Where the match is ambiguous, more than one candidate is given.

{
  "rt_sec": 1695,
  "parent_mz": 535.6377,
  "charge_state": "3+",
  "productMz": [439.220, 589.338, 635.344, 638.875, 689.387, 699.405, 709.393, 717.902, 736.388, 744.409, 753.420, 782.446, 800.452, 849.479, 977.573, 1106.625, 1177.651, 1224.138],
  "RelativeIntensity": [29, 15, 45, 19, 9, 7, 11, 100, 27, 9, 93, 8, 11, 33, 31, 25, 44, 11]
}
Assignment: VAGTVAEKLTPVYEK
Estimated probability: 0.99
Close rivals: none close
Elemental formula: C73H121N17O23
Error: +5.7 ppm
Backbone bonds with an ion: 11 of 14
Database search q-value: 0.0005
Neutral mass: 1603.891 Da
Stretches of unproven order: P11-V12, Y13-K15
Fragment assignments: 439.22 y3, 589.34 y10^2+, 635.34 y5, 638.88 y11^2+, 689.39 y12^2+, 709.39 y13-NH3^2+, 717.90 y13^2+, 736.39 y6, 744.41 y14-H2O^2+, 753.42 y14^2+, 849.48 y7, 977.57 y8, 1106.63 y9, 1177.65 y10

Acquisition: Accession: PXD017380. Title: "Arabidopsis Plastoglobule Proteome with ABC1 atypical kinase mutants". The origin of the sample is Arabidopsis thaliana. The sample: strain: Col-0; time: 2.5 weeks growth; medium: soil, 16 hour photoperiod. Digest: trypsin. Run on Q Exactive.